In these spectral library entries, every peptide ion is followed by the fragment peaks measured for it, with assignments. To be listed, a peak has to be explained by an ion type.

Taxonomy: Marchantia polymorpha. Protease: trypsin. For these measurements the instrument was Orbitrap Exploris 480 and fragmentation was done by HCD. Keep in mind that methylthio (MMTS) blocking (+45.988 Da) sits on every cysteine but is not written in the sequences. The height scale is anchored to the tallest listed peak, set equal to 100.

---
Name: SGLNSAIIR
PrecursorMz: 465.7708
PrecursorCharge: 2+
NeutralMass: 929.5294
MZ: [143.118, 145.061, 157.133, 158.092, 171.113, 175.119, 185.128, 199.180, 202.082, 227.175, 228.134, 230.149, 240.133, 255.108, 258.144, 271.176, 272.160, 273.119, 285.155, 288.202, 315.165, 355.161, 372.187, 384.260, 386.202, 401.286, 456.765, 472.323, 541.343, 559.355, 655.387, 656.372, 673.398, 769.458, 786.481, 826.475, 843.505]
y: [15, 11, 3, 2, 5, 22, 2, 2, 6, 1, 6, 1, 4, 1, 12, 9, 3, 5, 2, 13, 1, 1, 1, 2, 4, 18, 1, 24, 2, 54, 10, 21, 100, 5, 9, 3, 5]
ion: ["internal GL-CO", "b2+", "internal AI-CO", "y1-NH3+", "internal GL", "y1+", "internal AI", "internal II-CO", "internal NS", "internal II", "internal LN", "a3+", "b3-H2O+", "internal NSA-H2O", "b3+", "y2-NH3+", "internal SAI", "internal NSA", "internal GLN", "y2+", "internal LNS", "b4-NH3+", "b4+", "y3-NH3+", "internal LNSA", "y3+", "parent-H2O++", "y4+", "y5-H2O+", "y5+", "y6-H2O+", "y6-NH3+", "y6+", "y7-NH3+", "y7+", "y8-NH3+", "y8+"]
Posterior probability: 99%

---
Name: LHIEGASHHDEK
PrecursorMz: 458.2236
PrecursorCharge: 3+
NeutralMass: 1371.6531
MZ: [129.102, 130.086, 147.112, 187.071, 215.139, 223.155, 225.098, 243.134, 251.150, 253.093, 258.144, 264.623, 275.125, 276.155, 300.155, 333.153, 353.155, 362.182, 364.124, 364.234, 376.669, 380.192, 382.135, 390.151, 391.182, 412.188, 420.529, 437.212, 440.698, 477.185, 493.275, 496.214, 505.219, 510.229, 528.240, 549.258, 550.297, 552.757, 561.761, 593.340, 621.335, 630.288, 665.298, 690.357, 708.366, 752.334, 823.368, 862.380, 880.389, 991.418, 1009.431]
y: [37, 23, 20, 3, 17, 56, 3, 8, 100, 16, 39, 5, 4, 26, 4, 5, 2, 5, 3, 13, 2, 2, 5, 5, 10, 2, 27, 2, 7, 4, 3, 13, 11, 4, 29, 4, 3, 3, 12, 2, 3, 4, 9, 2, 2, 8, 3, 4, 25, 7, 13]
ion: ["y1-H2O+", "y1-NH3+", "y1+", "internal EG", "internal IE-CO", "a2+", "internal SH", "internal IE", "b2+", "internal HD", "y2-H2O+", "y4++", "internal HH", "y2+", "internal IEG", "y5++", "internal GASH", "internal HIE-H2O", "internal HDE-H2O", "b3+", "y6++", "internal HIE", "internal HDE", "internal HHD", "y3+", "y7++", "y11+++", "internal HIEG", "y8++", "internal SHHD", "b4+", "y9-H2O++", "y9++", "y4-H2O+", "y4+", "b10++", "b5+", "y10-H2O++", "y10++", "a6+", "b6+", "y11++", "y5+", "b7-H2O+", "b7+", "y6+", "y7+", "y8-H2O+", "y8+", "y9-H2O+", "y9+"]
Posterior probability: 99%